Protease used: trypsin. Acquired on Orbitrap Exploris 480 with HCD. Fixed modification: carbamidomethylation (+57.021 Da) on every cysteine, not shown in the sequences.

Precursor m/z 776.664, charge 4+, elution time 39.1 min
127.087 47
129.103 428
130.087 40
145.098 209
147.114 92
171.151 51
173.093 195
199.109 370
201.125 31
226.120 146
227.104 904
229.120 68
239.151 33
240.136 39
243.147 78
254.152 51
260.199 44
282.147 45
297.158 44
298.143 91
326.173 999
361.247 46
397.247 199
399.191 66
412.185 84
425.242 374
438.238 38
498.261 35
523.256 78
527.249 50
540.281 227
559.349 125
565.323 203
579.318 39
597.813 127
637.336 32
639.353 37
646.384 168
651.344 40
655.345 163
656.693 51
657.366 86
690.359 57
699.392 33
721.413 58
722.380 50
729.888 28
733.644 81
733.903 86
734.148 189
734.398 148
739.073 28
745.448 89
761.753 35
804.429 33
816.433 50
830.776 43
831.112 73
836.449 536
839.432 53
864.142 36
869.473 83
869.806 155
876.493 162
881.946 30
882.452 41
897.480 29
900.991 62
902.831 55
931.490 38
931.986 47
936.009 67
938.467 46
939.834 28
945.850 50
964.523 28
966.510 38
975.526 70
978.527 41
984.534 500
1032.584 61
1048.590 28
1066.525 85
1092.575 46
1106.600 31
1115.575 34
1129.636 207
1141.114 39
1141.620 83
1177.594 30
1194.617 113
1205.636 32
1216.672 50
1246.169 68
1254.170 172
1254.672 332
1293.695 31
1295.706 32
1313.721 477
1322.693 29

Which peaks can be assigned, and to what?
147.114 (y1); 260.199 (y2); 361.247 (y3); 559.349 (y5); 646.384 (y6); 745.448 (y7); 876.493 (y8); 1032.584 (y10); 1129.636 (y11); 565.323 (y11++); 1216.672 (y12); 1313.721 (y13); 657.366 (y13++); 721.413 (y14++); 936.009 (y18++); 984.534 (y19++); 656.693 (y19+++); 1048.590 (y20++); 699.392 (y20+++); 1141.114 (y22++); 1205.636 (y23++); 1254.170 (y24++); 836.449 (y24+++); 869.473 (y25+++); 733.644 (y28++++); 173.093 (b2); 399.191 (b4); 498.261 (b5); 129.103 (y1-H2O); 130.087 (y1-NH3); 1295.706 (y13-H2O); 975.526 (y19-H2O++); 579.318 (b6-H2O); 145.098 (a2); 254.152 (int PGV); 282.147 (int PSP); 298.143 (int PEA); 326.173 (int PEV); 412.185 (int PEAN); 425.242 (int PEVV); 438.238 (int PSPGV); 527.249 (int PATEQ); 540.281 (int PEANK); 637.336 (int PEANKP); 651.344 (int PEVVPE); 655.345 (int PATEQK); 869.806 (y25+++ iso1); 1141.620 (y22++ iso1); 1254.672 (y24++ iso1)

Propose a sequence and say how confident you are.
ATPEVVPEANKPATEQKPSPGVMVSPTTLK
Certainty: 99%